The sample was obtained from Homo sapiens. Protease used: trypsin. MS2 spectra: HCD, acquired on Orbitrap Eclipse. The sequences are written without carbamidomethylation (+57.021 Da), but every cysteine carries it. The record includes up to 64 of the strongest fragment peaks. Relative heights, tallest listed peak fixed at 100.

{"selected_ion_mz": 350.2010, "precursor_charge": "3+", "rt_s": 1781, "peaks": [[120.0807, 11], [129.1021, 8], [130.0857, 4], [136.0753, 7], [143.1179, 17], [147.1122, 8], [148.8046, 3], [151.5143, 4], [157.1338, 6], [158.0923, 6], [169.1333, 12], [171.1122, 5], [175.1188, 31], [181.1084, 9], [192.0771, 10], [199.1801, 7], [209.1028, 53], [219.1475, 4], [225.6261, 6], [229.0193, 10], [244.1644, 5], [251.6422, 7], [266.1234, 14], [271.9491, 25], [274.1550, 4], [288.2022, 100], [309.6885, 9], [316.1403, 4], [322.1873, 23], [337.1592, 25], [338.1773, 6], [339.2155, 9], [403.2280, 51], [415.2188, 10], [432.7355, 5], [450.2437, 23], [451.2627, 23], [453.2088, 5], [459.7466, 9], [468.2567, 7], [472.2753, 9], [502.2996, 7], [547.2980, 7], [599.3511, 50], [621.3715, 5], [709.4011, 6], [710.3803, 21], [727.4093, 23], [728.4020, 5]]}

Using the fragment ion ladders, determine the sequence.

The precursor has m/z 350.2010 and charge 3+, which gives a neutral mass of 1047.581 Da.

y ladder, read from the C-terminal end, beginning with water plus a proton (19.018):
y1 175.1188: +156.1010 = R
y2 288.2022: +113.0834 = L/I
y3 403.2280: +115.0258 = D
y4 502.2996: +99.0716 = V
y5 599.3511: +97.0515 = P
y6 727.4093: +128.0582 = Q
Beyond the last y ion, up to the whole peptide (MH+): 321.18 = a gap of unknown composition

b series (read from the N-terminus; start 1.007, a proton):
b? 322.1873: +321.1800 = a gap of unknown composition
b? 450.2437: +128.0564 = Q
b? 547.2980: +97.0543 = P

Partial sequence: [321.1800]QPVDLR. Mass does not tell L from I, so L stands for either.

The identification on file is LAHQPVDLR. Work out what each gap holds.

321.1800 Da is LAH, whose residues add up to 321.180.
The peptide's calculated mass is 1047.583 Da.

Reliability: 0.99
Assigned peaks: [(175.1188, "y1 +R"), (288.2022, "y2 +L"), (403.2280, "y3 +D"), (502.2996, "y4 +V"), (599.3511, "y5 +P"), (727.4093, "y6 +Q"), (432.7355, "y7^2+ +H"), (468.2567, "y8^2+ +A"), (322.1873, "b3 +LAH"), (450.2437, "b4 +Q"), (225.6261, "b4^2+"), (547.2980, "b5 +P"), (274.1550, "b5^2+"), (158.0923, "y1-NH3"), (709.4011, "y6-H2O"), (710.3803, "y6-NH3"), (459.7466, "y8-NH3^2+"), (157.1338, "a2"), (181.1084, "int. AH-CO"), (209.1028, "int. AH"), (266.1234, "int. HQ"), (337.1592, "int. AHQ")]